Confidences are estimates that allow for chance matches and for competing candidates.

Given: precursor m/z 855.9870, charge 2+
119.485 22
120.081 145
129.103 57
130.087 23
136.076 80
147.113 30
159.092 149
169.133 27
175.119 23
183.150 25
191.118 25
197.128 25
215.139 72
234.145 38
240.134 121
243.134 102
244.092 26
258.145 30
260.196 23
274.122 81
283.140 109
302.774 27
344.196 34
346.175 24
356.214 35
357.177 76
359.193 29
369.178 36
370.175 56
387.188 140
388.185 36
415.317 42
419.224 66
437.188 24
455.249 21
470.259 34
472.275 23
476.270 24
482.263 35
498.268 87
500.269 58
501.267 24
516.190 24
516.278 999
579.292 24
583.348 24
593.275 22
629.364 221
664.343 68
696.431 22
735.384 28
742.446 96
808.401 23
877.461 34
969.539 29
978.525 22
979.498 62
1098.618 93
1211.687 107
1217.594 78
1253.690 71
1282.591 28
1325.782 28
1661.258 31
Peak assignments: 129.103 is y(1)-H2O, 130.087 is y(1)-NH3, 147.113 is y(1), 215.139 is internal-LE-CO, 234.145 is y(2), 240.134 is b(3)-H2O, 243.134 is internal-LE, 244.092 is internal-DQ, 258.145 is b(3), 283.140 is internal-PGQ, 344.196 is y(3)-H2O, 357.177 is internal-LDQ, 359.193 is a(4), 369.178 is b(4)-H2O, 370.175 is internal-PGQS, 387.188 is b(4), 419.224 is y(4), 470.259 is internal-ILDQ, 472.275 is a(5), 482.263 is b(5)-H2O, 498.268 is y(5)-H2O, 500.269 is b(5), 516.278 is y(5), 629.364 is y(6), 742.446 is y(7), 969.539 is b(9), 1098.618 is y(10), 1211.687 is y(11)
Possible peptides:
1. GSLEILDQLLLPGQSK [almost certain]
Formula: C76H131N19O25; Theoretical neutral mass: 1709.9564 Da; Matched intensity: 66%; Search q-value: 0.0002; From protein: Methylthioribose-1-phosphate isomerase (CG11334, Q9V9X4); Protein's organism: Drosophila melanogaster; Measured neutral mass: 1709.959 Da

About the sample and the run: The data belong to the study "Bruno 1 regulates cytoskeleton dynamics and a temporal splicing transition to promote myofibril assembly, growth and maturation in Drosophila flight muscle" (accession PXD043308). In terms of species, the sample is from Drosophila melanogaster. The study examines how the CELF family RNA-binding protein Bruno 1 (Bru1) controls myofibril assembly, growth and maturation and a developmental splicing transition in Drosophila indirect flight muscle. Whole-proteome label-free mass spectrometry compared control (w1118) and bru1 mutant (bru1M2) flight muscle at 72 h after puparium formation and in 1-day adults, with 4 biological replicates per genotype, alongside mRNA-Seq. Experimental condition: material: flight muscle. Protease for the digest: trypsin. Spectra from Q Exactive HF, fragmentation method HCD.